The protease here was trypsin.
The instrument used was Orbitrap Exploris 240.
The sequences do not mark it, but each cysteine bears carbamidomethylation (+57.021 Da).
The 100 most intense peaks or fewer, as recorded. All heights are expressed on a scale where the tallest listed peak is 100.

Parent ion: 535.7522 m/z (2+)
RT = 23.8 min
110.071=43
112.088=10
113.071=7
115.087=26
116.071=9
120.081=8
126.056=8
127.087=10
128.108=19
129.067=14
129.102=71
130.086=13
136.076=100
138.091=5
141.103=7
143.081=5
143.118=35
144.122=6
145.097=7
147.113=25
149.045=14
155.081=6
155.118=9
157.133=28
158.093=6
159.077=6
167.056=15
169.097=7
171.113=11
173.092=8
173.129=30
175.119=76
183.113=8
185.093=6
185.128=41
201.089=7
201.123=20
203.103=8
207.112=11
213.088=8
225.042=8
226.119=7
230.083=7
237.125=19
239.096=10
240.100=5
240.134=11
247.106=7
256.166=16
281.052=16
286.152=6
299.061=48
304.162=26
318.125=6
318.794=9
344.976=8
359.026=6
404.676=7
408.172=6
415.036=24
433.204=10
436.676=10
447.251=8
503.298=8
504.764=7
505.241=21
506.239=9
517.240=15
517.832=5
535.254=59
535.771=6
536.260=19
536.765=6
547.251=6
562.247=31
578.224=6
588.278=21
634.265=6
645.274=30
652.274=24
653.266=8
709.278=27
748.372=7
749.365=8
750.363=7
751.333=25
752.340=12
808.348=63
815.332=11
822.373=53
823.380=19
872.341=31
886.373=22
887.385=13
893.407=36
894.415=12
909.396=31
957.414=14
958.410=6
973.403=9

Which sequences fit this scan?
IAAYM[Oxidation]QSDR, 0.99

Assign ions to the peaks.
Y immonium at 136.08 | y1 at 175.12 | y7-64 at 822.37 | b2 at 185.13 | y8-64 at 893.41 | a2 at 157.13 | y6-64 at 751.33 | y5 at 652.27 | y7 at 886.37 | y4 at 505.24 | y5-64 at 588.28 | y7-64 isotope at 823.38 | b3 at 256.17 | y8 at 957.41 | y8-64 isotope at 894.42 | y6-64 isotope at 752.34 | y6 at 815.33 | R-17 immonium at 112.09 | y4 isotope at 506.24 | y1-17 at 158.09 | y5-18 at 634.27 | y5-17^2+ at 318.13 | y8 isotope at 958.41 | y6^2+ at 408.17
Probable co-eluting peptide: VTYM[Oxidation]EEER (2+), giving b2 at 201.12 | y2 at 304.16 | y3 at 433.20 | y4 at 562.25 | y5 at 709.28 | y6 at 872.34